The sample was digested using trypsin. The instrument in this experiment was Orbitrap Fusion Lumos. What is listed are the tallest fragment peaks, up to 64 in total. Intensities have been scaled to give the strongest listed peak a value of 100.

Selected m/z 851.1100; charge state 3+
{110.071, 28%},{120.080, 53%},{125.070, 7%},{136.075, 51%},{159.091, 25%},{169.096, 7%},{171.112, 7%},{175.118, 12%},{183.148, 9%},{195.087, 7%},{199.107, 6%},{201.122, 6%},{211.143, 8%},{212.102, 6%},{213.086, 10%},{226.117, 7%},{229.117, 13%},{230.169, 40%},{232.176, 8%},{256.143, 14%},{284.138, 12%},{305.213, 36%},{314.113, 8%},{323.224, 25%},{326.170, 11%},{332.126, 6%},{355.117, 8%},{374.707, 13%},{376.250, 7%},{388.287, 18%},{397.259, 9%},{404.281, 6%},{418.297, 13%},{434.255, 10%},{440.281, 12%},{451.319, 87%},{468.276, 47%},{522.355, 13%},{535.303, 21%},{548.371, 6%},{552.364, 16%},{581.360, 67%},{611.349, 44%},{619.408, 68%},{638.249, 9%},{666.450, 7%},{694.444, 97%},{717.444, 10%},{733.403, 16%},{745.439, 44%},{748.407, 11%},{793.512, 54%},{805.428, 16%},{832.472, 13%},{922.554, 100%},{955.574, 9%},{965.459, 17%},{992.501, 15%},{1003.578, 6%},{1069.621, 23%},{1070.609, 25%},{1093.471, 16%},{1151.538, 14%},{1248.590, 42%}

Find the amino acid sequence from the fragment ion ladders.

The precursor's neutral mass is 2550.308 Da, given m/z 851.1100 and charge 3+.

Start at 19.018 (water plus a proton) and follow the y series from the C-terminus:
y1 451.319: +432.301 = K(+304.21)
y2 611.349: +160.030 = C(+57.02)
y3 748.407: +137.058 = H
y4 805.428: +57.021 = G
y5 965.459: +160.031 = C(+57.02)
y6 1151.538: +186.079 = W
y7 1248.590: +97.052 = P
Beyond the last y ion, up to the whole peptide (MH+): 1302.73 = an open gap

The b-ion series, read from the N-terminus, with a start of 1.007 (one proton):
b1 468.276: +467.269 = Y with the terminal +304.21
b2 581.360: +113.084 = L/I
b3 694.444: +113.084 = L/I
b4 793.512: +99.068 = V
b5 922.554: +129.042 = E
b6 1069.621: +147.067 = F

b 1069.621 plus y 1248.590 differs from the neutral mass plus two protons by 234.11 = a mass that would fit A + Y, or F + S, or H + P

From these steps alone: [+304.2071]-YLLVEF<gap 234.11>PWC[+57.0215]GHC[+57.0215]K[+304.2071]. Each L may be isoleucine.

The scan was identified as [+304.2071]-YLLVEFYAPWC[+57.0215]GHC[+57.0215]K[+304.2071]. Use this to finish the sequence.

- YA: calculated 234.100, observed 234.11
Total: 2550.305 Da calculated, 2550.308 Da from the precursor.

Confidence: 0.99
Fragment assignments: 922.554 [b5], 694.444 [b3], 451.319 [y1], 581.360 [b2], 793.512 [b4], 120.080 [Imm-F], 136.075 [Imm-Y], 468.276 [b1], 611.349 [y2], 1248.590 [y7], 305.213 [tag ion], 110.071 [Imm-H], 159.091 [Imm-W], 1069.621 [b6], 965.459 [y5], 805.428 [y4], 1151.538 [y6], 256.143 [int PW-CO], 374.707 [y3++], 229.117 [int VE], 440.281 [a1], 284.138 [int PW], 748.407 [y3], 638.249 [int PWC[+57.0215]GH], 355.117 [int C[+57.0215]GH], 169.096 [int AP], 195.087 [int GH], 666.450 [a3], 201.122 [int VE-CO]
Apparently also in the isolation window: [+304.2071]-ETPLPIDPSM[+15.9949]FPTWPAK[+304.2071] (3+), giving 522.355 [y2], 535.303 [b2], 619.408 [y3], 745.439 [b4], 955.574 [b6], 1070.609 [b7]